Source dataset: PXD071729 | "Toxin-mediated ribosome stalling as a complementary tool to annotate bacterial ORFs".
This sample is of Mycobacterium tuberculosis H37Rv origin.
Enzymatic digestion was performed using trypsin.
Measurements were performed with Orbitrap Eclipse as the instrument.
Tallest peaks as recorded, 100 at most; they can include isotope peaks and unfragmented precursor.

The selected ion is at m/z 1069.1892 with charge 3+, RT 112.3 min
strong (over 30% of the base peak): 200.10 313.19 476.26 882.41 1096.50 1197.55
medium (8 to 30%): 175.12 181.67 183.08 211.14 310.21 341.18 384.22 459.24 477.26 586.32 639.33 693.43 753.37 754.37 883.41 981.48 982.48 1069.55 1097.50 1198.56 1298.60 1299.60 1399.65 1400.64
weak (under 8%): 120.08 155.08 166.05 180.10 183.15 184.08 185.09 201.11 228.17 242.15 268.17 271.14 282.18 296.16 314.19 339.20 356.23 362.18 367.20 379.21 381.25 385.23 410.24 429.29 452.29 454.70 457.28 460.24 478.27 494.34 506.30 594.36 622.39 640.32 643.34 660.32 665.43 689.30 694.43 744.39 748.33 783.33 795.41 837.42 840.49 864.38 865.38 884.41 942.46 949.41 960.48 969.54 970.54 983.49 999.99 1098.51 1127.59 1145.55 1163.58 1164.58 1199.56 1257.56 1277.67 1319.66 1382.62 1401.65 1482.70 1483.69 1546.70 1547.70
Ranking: {"AQLAPLVFEGTSFGGALM(+15.99)TTTDVENYPGFR": 0.99}
Calculated monoisotopic mass: 3204.5438 Da | Matched intensity: 85% | Backbone bonds with an ion: 18 of 29 | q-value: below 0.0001 | Protein: Thioredoxin reductase (trxB, P9WHH1) | Position in protein: 36-65
Ion assignments: 175.12 is y1 | 379.21 is y3 | 476.26 is y4 | 639.33 is y5 | 753.37 is y6 | 882.41 is y7 | 981.48 is y8 | 1096.50 is y9 | 1197.55 is y10 | 1298.60 is y11 | 1399.65 is y12 | 200.10 is b2 | 313.19 is b3 | 384.22 is b4 | 594.36 is b6 | 693.43 is b7 | 840.49 is b8 | 969.54 is b9 | 459.24 is y4-NH3 | 865.38 is y7-NH3 | 1382.62 is y12-NH3 | 1482.70 is y13-CH4SO | 183.08 is b2-NH3 | 296.16 is b3-NH3 | 367.20 is b4-NH3 | 356.23 is a4 | 665.43 is a7 | 155.08 is PG internal | 183.15 is PL-CO internal | 211.14 is PL internal | 242.15 is QL internal | 282.18 is LAP internal | 310.21 is PLV internal | 362.18 is LM(+15.99)T internal | 381.25 is APLV internal | 410.24 is QLAP internal | 457.28 is PLVF internal | 586.32 is PLVFE internal | 120.08 is F immonium | 184.08 is b2-NH3+i | 201.11 is b2+i | 314.19 is b3+i | 385.23 is b4+i | 460.24 is y4-NH3+i | 477.26 is y4+i | 478.27 is y4+2i | 640.32 is y5+i | 694.43 is b7+i | 754.37 is y6+i | 883.41 is y7+i | 884.41 is y7+2i | 970.54 is b9+i | 982.48 is y8+i | 1097.50 is y9+i | 1098.51 is y9+2i | 1198.56 is y10+i | 1199.56 is y10+2i | 1299.60 is y11+i | 1400.64 is y12+i | 1401.65 is y12+2i | 1483.69 is y13-CH4SO+i